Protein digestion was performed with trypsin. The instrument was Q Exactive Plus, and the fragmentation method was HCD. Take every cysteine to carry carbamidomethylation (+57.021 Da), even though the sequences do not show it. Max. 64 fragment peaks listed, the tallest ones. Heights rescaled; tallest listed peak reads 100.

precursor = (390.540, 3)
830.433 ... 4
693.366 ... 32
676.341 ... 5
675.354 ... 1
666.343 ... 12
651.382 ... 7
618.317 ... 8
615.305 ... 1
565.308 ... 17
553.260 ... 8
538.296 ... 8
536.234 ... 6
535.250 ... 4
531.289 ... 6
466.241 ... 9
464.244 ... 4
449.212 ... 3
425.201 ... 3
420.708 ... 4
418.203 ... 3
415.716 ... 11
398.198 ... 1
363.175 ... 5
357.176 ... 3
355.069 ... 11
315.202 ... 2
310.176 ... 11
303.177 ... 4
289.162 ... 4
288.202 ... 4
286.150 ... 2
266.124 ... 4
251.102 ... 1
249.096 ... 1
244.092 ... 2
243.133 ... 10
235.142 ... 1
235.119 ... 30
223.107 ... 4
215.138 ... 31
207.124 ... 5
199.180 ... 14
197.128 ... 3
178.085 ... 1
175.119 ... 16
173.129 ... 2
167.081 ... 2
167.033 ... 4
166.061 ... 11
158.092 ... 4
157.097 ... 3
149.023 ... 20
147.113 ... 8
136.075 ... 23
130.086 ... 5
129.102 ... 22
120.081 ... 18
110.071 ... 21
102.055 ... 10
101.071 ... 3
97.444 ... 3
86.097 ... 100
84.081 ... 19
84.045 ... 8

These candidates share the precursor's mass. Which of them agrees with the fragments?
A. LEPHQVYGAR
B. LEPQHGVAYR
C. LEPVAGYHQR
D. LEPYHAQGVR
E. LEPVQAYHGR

Best fit: A
Matched b and y ions stand at 8 for A, 6 for B, 6 for C, 5 for D and 5 for E.

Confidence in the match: 99%
Matched peaks: 84.05 is imm E-H2O, 86.10 is imm L/I, 101.07 is imm Q, 102.06 is imm E, 110.07 is imm H, 136.08 is imm Y, 158.09 is y1-NH3, 175.12 is y1, 207.12 is internal-PH-CO, 215.14 is a2, 235.12 is internal-PH, 243.13 is b2, 266.12 is internal-HQ, 286.15 is y3-NH3, 303.18 is y3, 363.18 is internal-PHQ, 415.72 is y7(2+), 449.21 is y4-NH3, 464.24 is y8(2+), 466.24 is y4, 565.31 is y5, 676.34 is y6-NH3, 693.37 is y6